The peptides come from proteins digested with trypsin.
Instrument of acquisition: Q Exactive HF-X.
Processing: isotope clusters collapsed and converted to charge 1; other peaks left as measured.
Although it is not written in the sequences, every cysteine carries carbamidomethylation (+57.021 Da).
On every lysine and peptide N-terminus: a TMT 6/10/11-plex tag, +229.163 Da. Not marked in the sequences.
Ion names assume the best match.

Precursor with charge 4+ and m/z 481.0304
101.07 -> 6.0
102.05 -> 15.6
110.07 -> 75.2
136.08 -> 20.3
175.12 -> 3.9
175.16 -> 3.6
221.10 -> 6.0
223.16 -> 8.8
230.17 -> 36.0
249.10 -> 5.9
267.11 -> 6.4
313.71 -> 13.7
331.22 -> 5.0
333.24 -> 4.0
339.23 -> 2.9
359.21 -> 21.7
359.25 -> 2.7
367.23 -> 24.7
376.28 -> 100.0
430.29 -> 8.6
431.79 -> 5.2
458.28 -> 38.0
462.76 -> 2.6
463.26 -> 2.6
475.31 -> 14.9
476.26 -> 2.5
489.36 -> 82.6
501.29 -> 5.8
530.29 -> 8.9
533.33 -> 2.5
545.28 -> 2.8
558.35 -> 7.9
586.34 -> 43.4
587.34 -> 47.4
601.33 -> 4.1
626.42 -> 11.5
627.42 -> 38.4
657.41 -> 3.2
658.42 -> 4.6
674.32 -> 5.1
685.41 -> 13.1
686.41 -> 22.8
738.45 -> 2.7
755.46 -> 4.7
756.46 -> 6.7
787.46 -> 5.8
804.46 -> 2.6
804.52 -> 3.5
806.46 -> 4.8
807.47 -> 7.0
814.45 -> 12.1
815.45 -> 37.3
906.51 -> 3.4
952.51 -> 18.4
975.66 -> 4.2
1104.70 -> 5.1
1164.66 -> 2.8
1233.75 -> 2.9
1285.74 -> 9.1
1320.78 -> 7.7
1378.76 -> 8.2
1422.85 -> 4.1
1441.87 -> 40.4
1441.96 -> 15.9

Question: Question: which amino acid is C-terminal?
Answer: K, lysine.

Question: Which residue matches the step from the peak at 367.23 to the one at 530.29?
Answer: A gap of 163.06 fits tyrosine (Y), residue mass 163.06.

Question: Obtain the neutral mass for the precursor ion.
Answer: It comes to 1920.092 Da, via (m/z − 1.00728) × 4.

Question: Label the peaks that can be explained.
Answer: 376.28 = y1+ | 110.07 = H immonium | 230.17 = intact tag | 367.23 = b1+ | 136.08 = Y immonium | 102.05 = E immonium | 530.29 = b2+ | 1320.78 = y7+ | 431.79 = y3++ | 1104.70 = y5+ | 975.66 = y4+ | 601.33 = b3+ | 339.23 = a1+ | 1233.75 = y6+ | 359.25 = y1-NH3+

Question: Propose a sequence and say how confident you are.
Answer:
* HYASEEIKEK | very strong

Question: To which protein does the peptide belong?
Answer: Spectrin beta chain, non-erythrocytic 1 (SPTBN1, Q01082), residues 1982 to 1991.